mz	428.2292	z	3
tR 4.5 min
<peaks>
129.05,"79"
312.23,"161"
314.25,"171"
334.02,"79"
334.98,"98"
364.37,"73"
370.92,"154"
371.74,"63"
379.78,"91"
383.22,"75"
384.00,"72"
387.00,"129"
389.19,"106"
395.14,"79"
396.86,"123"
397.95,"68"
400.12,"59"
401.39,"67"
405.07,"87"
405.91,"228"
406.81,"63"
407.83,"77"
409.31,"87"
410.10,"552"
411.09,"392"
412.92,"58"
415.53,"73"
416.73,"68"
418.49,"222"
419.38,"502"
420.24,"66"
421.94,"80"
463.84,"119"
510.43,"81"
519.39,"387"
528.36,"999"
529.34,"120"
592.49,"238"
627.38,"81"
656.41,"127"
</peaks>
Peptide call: VKEGLEVTDHR
Est. probability: 95%
Other possibilities: none
PTMs: none
Molecular formula: C54H91N17O19
Monoisotopic mass: 1281.6677 Da
Precursor error: -1.5 ppm
Bonds covered: 4 of 10
Protein match: Acetyl-CoA carboxylase 2 (Acacb, E9Q4Z2)
Species: Mus musculus
Neutral mass: 1281.666 Da
Peak labels:
| m/z | ion |
|---|---|
| 528.36 | y4 or y9++ |
| 519.39 | y9-H2O++ |
| 592.49 | y10++ |
| 314.25 | y5++ |
| 312.23 | y2 |
| 656.41 | b6 |
| 463.84 | y8++ |
| 409.31 | y3-H2O |
| 627.38 | y5 |

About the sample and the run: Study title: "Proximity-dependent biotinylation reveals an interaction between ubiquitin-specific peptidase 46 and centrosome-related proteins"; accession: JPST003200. The specimen is from Mus musculus. Experimental condition: strain: Neuro2a; material: cells; treatment: biotin; extract: streptavidin pull-down, SDS-PAGE gel slice, in-gel trypsin digest; method: nanoLC C18, LTQ-Orbitrap Velos Pro, data-dependent CID. Digestion: trypsin. MS2 resolution: low (0.5 m/z tolerance).